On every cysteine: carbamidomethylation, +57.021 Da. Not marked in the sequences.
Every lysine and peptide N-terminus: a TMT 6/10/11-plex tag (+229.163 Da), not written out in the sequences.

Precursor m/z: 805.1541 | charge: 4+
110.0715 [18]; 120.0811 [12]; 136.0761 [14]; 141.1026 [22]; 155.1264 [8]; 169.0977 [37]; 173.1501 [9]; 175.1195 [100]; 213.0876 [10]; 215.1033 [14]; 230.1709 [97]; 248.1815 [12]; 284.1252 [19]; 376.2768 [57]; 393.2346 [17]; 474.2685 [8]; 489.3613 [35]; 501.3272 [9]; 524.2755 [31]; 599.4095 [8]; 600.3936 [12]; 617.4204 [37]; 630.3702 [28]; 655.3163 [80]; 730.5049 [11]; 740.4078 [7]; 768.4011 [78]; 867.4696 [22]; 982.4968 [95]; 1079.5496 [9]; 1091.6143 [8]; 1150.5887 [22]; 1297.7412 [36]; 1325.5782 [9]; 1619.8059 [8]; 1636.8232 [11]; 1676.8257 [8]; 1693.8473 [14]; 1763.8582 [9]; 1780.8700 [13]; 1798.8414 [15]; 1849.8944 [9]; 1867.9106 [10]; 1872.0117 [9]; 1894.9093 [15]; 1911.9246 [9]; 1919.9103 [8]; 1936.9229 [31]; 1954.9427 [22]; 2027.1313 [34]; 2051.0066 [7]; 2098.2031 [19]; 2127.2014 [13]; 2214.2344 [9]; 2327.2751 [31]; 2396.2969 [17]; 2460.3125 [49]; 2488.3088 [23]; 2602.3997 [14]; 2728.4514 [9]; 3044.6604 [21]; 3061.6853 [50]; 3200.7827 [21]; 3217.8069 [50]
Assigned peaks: y1+ 175.1195, y4+ 501.3272, y5+ 630.3702, y14+ 1636.8232, y15+ 1693.8473, y16+ 1780.8700, y17+ 1867.9106, y18+ 1954.9427, b1+ 393.2346, b2+ 524.2755, b3+ 655.3163, b4+ 768.4011, b5+ 867.4696, b6+ 982.4968, b7+ 1079.5496, b8+ 1150.5887, y14-NH3+ 1619.8059, y15-NH3+ 1676.8257, y16-NH3+ 1763.8582, y17-H2O+ 1849.8944, y18-H2O+ 1936.9229, y19-NH3+ 2051.0066, a4+ 740.4078, int. PA-CO 141.1026, int. PA 169.0977, int. DP 213.0876, int. VD 215.1033, int. DPA 284.1252, imm(Y) 136.0761, cleaved tag 230.1709
Possible sequences:
  YMMIVDPAISSSGPAGSYRPYDEGLRR (prob. 0.99)
Share of listed intensity explained: 55%
Bonds covered: 16 of 26
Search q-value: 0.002
Precursor neutral mass: 3216.587 Da

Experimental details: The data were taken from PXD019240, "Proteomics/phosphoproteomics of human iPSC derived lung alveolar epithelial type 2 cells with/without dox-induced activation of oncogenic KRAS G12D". The sample material stems from Homo sapiens. The sample: strain: iPSC line with NKX2-1 GFP and SFTPC tdTomato reporters; material: iPSC-derived alveolar epithelial type 2 cells; genotype: doxycycline-inducible KRAS G12D in AAVS1; extract: whole proteome; tmt mix: doxycycline vs vehicle. Peptides were produced with trypsin as the protease. These spectra were measured on Q Exactive HF-X. These are deconvoluted peaks, so an ion of higher charge, the precursor included, can appear at its 1+ m/z.